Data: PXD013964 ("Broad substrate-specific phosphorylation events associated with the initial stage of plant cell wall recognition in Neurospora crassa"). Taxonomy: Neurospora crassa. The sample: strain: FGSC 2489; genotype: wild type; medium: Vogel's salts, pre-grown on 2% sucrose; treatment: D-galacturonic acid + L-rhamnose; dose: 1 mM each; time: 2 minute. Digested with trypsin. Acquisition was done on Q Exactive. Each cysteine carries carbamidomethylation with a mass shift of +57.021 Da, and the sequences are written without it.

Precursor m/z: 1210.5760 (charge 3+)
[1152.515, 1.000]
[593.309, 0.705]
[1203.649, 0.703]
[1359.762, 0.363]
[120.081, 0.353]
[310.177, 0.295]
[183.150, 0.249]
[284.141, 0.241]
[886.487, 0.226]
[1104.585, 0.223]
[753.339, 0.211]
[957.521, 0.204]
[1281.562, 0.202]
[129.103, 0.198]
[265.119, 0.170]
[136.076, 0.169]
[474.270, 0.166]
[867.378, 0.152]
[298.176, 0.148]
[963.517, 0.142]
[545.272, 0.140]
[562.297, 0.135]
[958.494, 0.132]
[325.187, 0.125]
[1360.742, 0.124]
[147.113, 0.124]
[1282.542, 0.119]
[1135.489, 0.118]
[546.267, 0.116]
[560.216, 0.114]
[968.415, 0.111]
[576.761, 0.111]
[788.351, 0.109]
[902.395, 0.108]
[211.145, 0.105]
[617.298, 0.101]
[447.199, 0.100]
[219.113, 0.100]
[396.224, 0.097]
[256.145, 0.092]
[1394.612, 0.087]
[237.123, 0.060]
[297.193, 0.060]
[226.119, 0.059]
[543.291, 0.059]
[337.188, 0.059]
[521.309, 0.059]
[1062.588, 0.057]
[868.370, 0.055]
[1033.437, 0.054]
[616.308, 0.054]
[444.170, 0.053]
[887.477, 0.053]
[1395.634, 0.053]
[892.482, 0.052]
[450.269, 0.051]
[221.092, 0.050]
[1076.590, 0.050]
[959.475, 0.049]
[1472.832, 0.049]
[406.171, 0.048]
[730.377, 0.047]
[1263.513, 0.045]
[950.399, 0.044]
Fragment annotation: 147.113 = y1 | 310.177 = y2 | 593.309 = y4 | 753.339 = y5 | 867.378 = y6 | 968.415 = y7 | 1152.515 = y9 | 576.761 = y9²⁺ | 1281.562 = y10 | 562.297 = b5 | 730.377 = b7 | 886.487 = b9 | 957.521 = b10 | 1104.585 = b11 | 1203.649 = b12 | 129.103 = y1-H2O | 1135.489 = y9-NH3 | 211.145 = b2-NH3 | 545.272 = b5-NH3 | 1076.590 = a11 | 219.113 = int. AF | 221.092 = int. GY | 226.119 = int. PAG | 256.145 = int. PW-CO | 284.141 = int. PW | 298.176 = int. PIS | 325.187 = int. PAGV | 396.224 = int. PAGVA | 406.171 = int. SGFN | 444.170 = int. CPW | 543.291 = int. PAGVAF | 560.216 = int. PSTNC | 616.308 = int. PISGFN | 120.081 = Imm-F | 136.076 = Imm-Y
Assignment: KVGYNPAGVAFVPISGFNGDNMLEPSTNCPWYK
ID confidence: fairly high
Elemental formula: C165H241N41O48S2; Calculated mass: 3628.7119 Da; Backbone bonds with an ion: 14 of 32; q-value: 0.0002; Protein's organism: Neurospora crassa; Neutral mass: 3628.706 Da